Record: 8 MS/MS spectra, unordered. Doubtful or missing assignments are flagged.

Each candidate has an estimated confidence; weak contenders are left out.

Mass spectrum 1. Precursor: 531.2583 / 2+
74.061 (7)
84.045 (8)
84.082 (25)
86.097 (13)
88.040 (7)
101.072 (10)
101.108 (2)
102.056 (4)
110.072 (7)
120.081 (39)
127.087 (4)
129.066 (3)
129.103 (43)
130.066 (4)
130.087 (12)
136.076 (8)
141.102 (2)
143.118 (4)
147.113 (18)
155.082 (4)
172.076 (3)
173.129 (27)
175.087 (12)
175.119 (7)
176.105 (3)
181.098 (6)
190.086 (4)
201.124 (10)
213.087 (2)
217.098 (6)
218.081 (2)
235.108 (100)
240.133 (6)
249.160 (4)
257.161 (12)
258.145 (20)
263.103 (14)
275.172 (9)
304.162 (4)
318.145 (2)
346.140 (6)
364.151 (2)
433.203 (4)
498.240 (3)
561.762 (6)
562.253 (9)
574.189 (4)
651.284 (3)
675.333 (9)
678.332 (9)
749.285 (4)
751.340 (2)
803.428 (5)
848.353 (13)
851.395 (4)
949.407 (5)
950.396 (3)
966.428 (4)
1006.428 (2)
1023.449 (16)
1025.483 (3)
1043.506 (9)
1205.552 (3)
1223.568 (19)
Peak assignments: 84.08 -> immonium K-NH3 | 86.10 -> immonium L/I | 562.25 -> y4 | 675.33 -> y5 | 84.05 -> immonium E-H2O | 175.12 -> y1 | 803.43 -> y6 | 304.16 -> y2 | 102.06 -> a1 | 433.20 -> y3 | 101.11 -> immonium K
Possible sequences:
1. EEKLEEER (confidence 60%)
2. EKEELEER (confidence 30%)
More than one sequence is compatible with the scan.

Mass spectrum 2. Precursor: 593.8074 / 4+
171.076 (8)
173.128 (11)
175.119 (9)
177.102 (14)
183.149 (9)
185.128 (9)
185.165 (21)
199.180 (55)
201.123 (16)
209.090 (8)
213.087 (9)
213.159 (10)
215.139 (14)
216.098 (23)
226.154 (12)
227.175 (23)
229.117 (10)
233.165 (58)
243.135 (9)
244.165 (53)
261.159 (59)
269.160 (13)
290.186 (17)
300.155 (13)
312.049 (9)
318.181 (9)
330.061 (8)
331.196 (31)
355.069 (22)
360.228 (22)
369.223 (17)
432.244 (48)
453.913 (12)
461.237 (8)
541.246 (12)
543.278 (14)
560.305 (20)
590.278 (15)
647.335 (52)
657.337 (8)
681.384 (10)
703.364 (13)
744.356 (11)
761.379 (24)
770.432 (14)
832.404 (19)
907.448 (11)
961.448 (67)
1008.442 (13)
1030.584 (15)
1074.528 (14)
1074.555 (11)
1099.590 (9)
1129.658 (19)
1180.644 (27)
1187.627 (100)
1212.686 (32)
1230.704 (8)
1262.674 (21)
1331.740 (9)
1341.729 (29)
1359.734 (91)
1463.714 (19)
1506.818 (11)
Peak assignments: 261.16 -> b2 | 233.17 -> a2 | 244.17 -> y2 | 647.34 -> y6 | 432.24 -> y4 | 331.20 -> y3 | 761.38 -> y7 | 360.23 -> b3 | 560.31 -> y5 | 543.28 -> y5-NH3 | 226.15 -> y2-H2O | 744.36 -> y7-NH3
Possible sequences:
1. FLVIHSM(cam)HLVTEFNSQTSPK (confidence 15%)
2. FLVIH(cam)SMHLVTEFNSQTSPK (confidence 10%)
3. FLVIHSMH(cam)LVTEFNSQTSPK (confidence 10%)
4. something unlisted (confidence 65%)
Too few site-determining ions to place the modification firmly.

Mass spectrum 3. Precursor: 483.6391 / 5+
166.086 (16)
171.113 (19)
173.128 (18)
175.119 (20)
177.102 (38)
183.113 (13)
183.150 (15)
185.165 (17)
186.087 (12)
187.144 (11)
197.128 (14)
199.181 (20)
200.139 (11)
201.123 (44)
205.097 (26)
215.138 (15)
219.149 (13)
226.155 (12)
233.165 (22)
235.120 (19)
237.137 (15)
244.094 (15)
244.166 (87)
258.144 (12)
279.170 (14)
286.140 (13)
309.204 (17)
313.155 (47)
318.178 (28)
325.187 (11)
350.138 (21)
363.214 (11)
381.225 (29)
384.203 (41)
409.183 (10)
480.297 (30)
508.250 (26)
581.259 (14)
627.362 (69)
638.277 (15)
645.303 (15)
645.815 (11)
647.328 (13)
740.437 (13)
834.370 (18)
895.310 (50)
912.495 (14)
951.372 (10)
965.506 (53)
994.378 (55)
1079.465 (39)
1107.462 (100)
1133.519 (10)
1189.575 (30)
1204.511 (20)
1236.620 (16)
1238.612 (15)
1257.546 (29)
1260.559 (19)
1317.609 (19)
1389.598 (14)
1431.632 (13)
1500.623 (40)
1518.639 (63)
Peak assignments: 1107.46 -> b10 | 244.17 -> y2 | 627.36 -> y5 | 994.38 -> b9 | 895.31 -> b8 | 384.20 -> int FVH | 1079.47 -> a10 | 480.30 -> y4 | 381.23 -> y3 | 1204.51 -> b11 | 1317.61 -> b12 | 244.09 -> int AGD | 912.50 -> y8 | 286.14 -> b3 | 1431.63 -> b13 | 258.14 -> a3 | 226.16 -> y2-H2O | 325.19 -> int PIN | 363.21 -> y3-H2O
Possible sequences:
1. GVEEGQEQVIPINAGDLFVHPK plus a calcium ion in place of two protons (+37.947 Da), site not determined (confidence 90%)
Protein match: Chymotrypsin-like elastase family member 3B (Cela3b, Q9CQ52); Position in protein: 90-111

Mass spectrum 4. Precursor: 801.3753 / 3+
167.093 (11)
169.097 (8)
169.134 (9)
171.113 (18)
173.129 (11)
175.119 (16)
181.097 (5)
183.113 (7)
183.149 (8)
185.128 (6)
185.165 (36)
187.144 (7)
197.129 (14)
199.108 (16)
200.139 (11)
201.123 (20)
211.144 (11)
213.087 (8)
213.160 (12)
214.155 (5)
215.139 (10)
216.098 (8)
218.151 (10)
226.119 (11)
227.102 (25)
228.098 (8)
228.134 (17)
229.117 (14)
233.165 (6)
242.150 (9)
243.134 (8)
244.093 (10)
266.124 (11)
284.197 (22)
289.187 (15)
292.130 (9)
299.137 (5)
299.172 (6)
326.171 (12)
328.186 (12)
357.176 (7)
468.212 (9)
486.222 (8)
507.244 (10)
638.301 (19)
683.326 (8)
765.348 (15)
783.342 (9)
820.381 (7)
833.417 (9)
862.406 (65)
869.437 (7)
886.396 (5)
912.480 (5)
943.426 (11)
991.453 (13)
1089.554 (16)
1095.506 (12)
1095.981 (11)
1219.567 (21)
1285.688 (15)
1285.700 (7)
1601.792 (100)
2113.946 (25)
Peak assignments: 185.17 -> a2 | 2113.95 -> b18 | 201.12 -> y2-NH3 | 289.19 -> y3 | 991.45 -> b17-NH3(2+) | 1095.51 -> y19(2+) | 328.19 -> b3 | 213.16 -> b2 | 200.14 -> y2-H2O | 943.43 -> b16(2+) | 218.15 -> y2 | 886.40 -> b15(2+)
Possible sequences:
1. LVDDQQLHLNAEDIENLDAAK with a calcium ion in place of two protons (+37.947 Da); the site is not settled (confidence 40%)
2. something unlisted (confidence 60%)

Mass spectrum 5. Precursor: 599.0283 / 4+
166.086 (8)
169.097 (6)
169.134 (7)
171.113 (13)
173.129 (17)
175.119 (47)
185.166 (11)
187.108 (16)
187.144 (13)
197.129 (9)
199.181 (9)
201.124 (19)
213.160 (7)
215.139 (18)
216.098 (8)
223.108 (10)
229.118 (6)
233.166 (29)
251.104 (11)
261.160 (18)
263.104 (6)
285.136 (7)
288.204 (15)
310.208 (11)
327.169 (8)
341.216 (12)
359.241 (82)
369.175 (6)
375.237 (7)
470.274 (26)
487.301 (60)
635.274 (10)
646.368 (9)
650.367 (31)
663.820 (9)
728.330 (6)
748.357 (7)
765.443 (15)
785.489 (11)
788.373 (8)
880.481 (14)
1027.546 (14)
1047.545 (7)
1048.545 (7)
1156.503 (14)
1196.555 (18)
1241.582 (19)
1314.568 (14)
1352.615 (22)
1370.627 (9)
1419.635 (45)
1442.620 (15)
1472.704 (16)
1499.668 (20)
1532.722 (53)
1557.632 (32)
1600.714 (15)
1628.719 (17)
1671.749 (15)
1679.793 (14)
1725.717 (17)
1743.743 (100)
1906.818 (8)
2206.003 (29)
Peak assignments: 1743.74 -> b15 | 359.24 -> y3 | 487.30 -> y4 | 175.12 -> y1 | 650.37 -> y5 | 233.17 -> int LF-CO | 470.27 -> y4-NH3 | 1352.62 -> b12-H2O | 1499.67 -> b13 | 201.12 -> int SL | 215.14 -> int IT | 261.16 -> int LF | 1725.72 -> b15-H2O | 1628.72 -> b14 | 173.13 -> int SL-CO | 187.11 -> b2 | 1600.71 -> a14 | 288.20 -> y2 | 1156.50 -> b10 | 187.14 -> int IT-CO | 197.13 -> int IT-H2O | 1370.63 -> b12 | 1906.82 -> b16 | 748.36 -> y6-NH3 | 169.10 -> b2-H2O
Possible sequences:
1. SVNESLNNLFITEEDYQALR + a calcium ion in place of two protons (+37.947 Da) (site open) (confidence 90%)

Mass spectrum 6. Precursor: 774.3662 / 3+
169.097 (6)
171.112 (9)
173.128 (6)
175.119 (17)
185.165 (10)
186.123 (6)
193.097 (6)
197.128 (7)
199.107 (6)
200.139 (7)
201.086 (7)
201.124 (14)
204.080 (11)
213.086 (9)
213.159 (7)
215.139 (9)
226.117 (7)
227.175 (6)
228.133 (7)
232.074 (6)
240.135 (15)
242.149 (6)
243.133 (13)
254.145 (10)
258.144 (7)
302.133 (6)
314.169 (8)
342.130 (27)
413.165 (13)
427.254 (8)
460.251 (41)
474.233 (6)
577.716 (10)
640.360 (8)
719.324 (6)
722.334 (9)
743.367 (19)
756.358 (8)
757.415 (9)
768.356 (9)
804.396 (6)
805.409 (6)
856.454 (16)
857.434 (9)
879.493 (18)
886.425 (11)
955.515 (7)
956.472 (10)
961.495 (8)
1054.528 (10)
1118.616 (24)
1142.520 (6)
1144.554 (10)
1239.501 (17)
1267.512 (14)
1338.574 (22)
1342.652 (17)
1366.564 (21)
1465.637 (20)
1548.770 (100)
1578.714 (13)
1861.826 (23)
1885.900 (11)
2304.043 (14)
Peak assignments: 460.25 -> y4 | 1861.83 -> b18 | 1338.57 -> a13 | 1366.56 -> b13 | 1465.64 -> b14 | 743.37 -> y7 | 1239.50 -> a12 | 175.12 -> y1 | 856.45 -> y8 | 1267.51 -> b12 | 1578.71 -> b15 | 1885.90 -> y18 | 577.72 -> b11(2+) | 768.36 -> precursor-H2O(3+) | 756.36 -> y14-NH3(2+) | 955.52 -> y9
Possible sequences:
1. SGYQQAASEHGLVVIAPDTSPR + a calcium ion in place of two protons (+37.947 Da) (site open) (confidence 40%)
2. something unlisted (confidence 60%)

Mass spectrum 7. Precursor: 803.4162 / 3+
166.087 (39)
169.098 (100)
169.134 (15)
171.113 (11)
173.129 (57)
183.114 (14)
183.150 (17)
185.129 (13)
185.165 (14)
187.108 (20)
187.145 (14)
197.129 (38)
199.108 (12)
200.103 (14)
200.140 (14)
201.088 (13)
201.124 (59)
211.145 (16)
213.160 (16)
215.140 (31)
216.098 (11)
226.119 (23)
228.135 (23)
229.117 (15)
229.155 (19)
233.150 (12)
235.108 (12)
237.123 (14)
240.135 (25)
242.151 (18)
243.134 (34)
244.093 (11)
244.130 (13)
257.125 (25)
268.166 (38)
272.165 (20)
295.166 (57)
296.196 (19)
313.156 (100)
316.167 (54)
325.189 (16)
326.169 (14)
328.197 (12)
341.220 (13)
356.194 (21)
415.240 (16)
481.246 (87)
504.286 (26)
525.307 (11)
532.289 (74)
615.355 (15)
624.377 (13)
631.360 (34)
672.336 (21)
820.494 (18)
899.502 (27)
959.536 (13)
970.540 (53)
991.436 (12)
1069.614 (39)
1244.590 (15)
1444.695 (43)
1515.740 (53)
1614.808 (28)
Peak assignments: 313.16 -> y2 | 481.25 -> y4 | 201.12 -> b2 | 173.13 -> a2 | 316.17 -> int PAF | 1515.74 -> b14 | 1444.70 -> b13 | 166.09 -> y1 | 268.17 -> int VPA | 1614.81 -> b15 | 183.11 -> b2-H2O | 624.38 -> int PIKDAV | 991.44 -> b9 | 525.31 -> int PIKDA
Possible sequences:
1. SLAEDFAEQPIKDAVITVPAFF (confidence 90%)
Elemental formula: C113H170N24O34; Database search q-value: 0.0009; Protein match: Hypoxia up-regulated protein 1 (Hyou1, Q9JKR6); Position in protein: 159-180

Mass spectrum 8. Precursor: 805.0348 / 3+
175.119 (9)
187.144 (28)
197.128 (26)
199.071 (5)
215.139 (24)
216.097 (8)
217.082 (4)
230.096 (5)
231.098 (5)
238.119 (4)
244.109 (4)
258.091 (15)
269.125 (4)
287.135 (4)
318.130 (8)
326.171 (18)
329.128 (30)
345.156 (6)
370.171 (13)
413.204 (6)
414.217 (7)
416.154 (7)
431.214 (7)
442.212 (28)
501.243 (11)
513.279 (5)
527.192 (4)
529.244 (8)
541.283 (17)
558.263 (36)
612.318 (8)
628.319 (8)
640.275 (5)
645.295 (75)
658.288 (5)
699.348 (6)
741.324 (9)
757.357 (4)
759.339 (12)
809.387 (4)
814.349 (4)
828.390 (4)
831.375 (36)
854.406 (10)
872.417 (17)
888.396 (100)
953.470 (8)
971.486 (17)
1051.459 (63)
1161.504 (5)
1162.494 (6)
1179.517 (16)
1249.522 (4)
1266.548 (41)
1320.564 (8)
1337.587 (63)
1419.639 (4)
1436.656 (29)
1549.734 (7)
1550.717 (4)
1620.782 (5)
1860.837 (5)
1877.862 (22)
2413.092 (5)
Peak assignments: nothing assigned
Possible sequences: unassigned

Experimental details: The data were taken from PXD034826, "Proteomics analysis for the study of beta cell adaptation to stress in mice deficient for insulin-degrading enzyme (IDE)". Sampled organism(s): Mus musculus. Enzymatic digestion was performed using trypsin. What were the spectra measured on? timsTOF. Where isotope peaks gave a fragment's charge, it was converted to its singly charged m/z.